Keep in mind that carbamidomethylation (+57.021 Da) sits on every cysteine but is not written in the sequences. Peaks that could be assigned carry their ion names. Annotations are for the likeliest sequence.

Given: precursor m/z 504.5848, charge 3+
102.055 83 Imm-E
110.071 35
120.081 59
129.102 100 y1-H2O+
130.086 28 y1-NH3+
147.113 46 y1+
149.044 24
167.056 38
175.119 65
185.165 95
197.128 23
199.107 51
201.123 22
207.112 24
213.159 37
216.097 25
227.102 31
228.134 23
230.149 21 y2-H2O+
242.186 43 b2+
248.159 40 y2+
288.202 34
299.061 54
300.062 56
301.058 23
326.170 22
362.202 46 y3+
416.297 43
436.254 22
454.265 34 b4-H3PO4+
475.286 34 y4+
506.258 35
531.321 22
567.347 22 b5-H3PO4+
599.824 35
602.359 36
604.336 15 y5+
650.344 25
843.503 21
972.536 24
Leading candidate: KLT[Phospho]ELENELNTK
Confidence: very high
Modified residues: phosphorylation on T3 | Formula: C61H107N16O26P | Calculated monoisotopic mass: 1510.7280 Da | Bonds covered: 6 of 11 | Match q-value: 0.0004 | Order taken from the database: K1-L2, T3-N7

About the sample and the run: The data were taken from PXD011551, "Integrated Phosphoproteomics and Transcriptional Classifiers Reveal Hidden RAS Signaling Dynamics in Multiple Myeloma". Sample origin: Homo sapiens. Sample details: health: multiple myeloma; strain: AMO-1; extract: phosphopeptide enrichment (Fe3+-IMAC). Protease: trypsin. Spectra were recorded on Q Exactive Plus using HCD fragmentation.